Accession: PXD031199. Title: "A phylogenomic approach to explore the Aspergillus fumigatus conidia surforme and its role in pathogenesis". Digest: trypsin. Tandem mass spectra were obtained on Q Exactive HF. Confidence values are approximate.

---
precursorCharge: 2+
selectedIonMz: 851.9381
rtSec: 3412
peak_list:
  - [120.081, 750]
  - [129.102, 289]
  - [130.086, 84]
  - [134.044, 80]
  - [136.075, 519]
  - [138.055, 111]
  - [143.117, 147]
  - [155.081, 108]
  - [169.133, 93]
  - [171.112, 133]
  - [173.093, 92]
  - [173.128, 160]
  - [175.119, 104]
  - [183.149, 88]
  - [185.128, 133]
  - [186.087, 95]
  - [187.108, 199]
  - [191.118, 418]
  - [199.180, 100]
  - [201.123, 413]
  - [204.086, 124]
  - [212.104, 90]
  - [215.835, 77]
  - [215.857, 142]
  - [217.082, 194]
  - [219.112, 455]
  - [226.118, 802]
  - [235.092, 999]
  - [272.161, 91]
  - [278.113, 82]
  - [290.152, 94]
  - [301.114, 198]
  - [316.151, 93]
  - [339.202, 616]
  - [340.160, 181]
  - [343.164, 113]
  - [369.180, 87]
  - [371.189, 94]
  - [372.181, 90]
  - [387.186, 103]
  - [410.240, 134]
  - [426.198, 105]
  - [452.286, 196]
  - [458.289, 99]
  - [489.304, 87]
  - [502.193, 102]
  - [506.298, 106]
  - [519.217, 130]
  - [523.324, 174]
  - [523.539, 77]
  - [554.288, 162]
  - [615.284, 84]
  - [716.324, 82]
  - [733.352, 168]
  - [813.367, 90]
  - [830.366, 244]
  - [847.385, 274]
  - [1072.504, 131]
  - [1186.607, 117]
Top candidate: AFANDLTNPQLIAVTD
Chance of being right: 0.99
Mass error: +2.5 ppm
Bonds covered: 8 of 15
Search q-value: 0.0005
From protein: GmrSD restriction endonucleases C-terminal domain-containing protein (AFUA_5G01420, Q4WE15)
Residues: 135-150
Peptide ends: one end was not made by the enzyme
Stretches of unproven order: A1-F2, N4-D5, L6-T7, P9-Q10, L11-V14
Fragment matches: 134.044: y1, 235.092: y2, 219.112: b2, 290.152: b3, 519.217: b5, 733.352: b7, 847.385: b8, 1072.504: b10, 217.082: y2-H2O, 316.151: y3-H2O, 387.186: y4-H2O, 502.193: b5-NH3, 615.284: b6-NH3, 716.324: b7-NH3, 830.366: b8-NH3, 191.118: a2, 272.161: int. AVT, 301.114: int. AND, 339.202: int. PQL, 340.160: int. NPQ, 452.286: int. PQLI, 523.324: int. PQLIA, 120.081: F immonium